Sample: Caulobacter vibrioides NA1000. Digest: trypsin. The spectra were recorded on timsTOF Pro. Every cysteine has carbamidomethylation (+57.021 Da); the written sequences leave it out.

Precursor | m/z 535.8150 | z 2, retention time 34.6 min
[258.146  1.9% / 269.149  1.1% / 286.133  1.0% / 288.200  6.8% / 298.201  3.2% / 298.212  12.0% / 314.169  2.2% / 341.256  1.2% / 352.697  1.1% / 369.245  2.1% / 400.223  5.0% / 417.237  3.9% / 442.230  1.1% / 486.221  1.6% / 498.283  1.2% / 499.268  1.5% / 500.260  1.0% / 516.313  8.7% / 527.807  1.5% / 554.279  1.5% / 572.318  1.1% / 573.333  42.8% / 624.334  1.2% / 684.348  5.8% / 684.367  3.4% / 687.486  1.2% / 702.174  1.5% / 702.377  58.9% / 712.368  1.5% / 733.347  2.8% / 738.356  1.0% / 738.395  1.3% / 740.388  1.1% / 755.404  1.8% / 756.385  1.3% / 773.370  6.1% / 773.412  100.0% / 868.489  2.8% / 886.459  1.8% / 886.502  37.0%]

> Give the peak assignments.
288.20 = y2 | 516.31 = y4 | 573.33 = y5 | 702.38 = y6 | 773.41 = y7 | 886.50 = y8 | 298.21 = b3 | 369.25 = b4 | 498.28 = b5 | 400.22 = y3-NH3 | 684.37 = y6-H2O | 755.40 = y7-H2O | 756.39 = y7-NH3 | 868.49 = y8-H2O | 341.26 = a4 | 314.17 = int IAE

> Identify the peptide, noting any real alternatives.
* ALIAEGVELR	secure, 99%

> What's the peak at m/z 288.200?
The m/z 288.200 peak is y2, meaning the last 2 residues (LR), charge 1+.

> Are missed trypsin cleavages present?
No site was missed.

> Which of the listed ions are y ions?
y2, y4, y5, y6, y7 and y8.